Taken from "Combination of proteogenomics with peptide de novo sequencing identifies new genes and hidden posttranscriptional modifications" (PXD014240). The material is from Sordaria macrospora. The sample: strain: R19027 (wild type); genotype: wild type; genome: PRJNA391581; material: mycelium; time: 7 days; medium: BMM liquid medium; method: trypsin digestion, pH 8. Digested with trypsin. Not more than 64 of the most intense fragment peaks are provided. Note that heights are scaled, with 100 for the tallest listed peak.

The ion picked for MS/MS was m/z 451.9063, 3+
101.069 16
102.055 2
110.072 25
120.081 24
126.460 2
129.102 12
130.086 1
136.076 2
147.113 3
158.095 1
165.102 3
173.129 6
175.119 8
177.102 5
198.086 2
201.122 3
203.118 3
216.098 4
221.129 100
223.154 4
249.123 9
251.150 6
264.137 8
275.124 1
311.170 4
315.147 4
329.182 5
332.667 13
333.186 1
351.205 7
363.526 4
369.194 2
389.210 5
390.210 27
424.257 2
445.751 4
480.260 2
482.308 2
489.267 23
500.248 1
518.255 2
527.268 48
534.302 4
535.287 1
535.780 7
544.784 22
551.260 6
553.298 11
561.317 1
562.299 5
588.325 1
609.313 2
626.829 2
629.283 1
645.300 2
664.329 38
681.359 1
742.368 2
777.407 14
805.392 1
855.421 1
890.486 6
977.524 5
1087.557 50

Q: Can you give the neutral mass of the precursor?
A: 1352.697 Da. Working: subtract the proton mass 1.00728 from the m/z, then multiply by 3.

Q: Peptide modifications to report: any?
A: No.

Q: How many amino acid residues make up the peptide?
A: 12 residues.

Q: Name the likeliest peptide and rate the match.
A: TFQSLLHHGASR
Certainty: 0.99

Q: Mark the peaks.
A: y1+ +R = 175.119, y3+ +AS = 333.186, y4+ +G = 390.210, y5+ +H = 527.268, y5++ = 264.137, y6+ +H = 664.329, y6++ = 332.667, y7+ +L = 777.407, y7++ = 389.210, y8+ +L = 890.486, y8++ = 445.751, y9+ +S = 977.524, y9++ = 489.267, y10++ +Q = 553.298, y11++ +F = 626.829, b2+ +TF = 249.123, y1-NH3+ = 158.095, y9-H2O++ = 480.260, y10-NH3++ = 544.784, a2+ = 221.129, int. SL-CO = 173.129, int. QS-H2O = 198.086, int. SL = 201.122, int. QS = 216.098, int. LH-CO = 223.154, int. LH = 251.150, int. HH = 275.124, int. QSL-H2O = 311.170, int. QSL = 329.182, imm. H = 110.072, imm. F = 120.081

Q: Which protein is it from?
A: Uncharacterized protein (SMACR_09381, A0A8S8ZHG9), residues 25 to 36.

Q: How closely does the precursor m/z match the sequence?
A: With a calculated m/z of 451.9056, the error comes to +1.6 ppm.

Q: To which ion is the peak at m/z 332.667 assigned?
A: Assignment for m/z 332.667: y6++, i.e. the last 6 residues (HHGASR), charge 2+.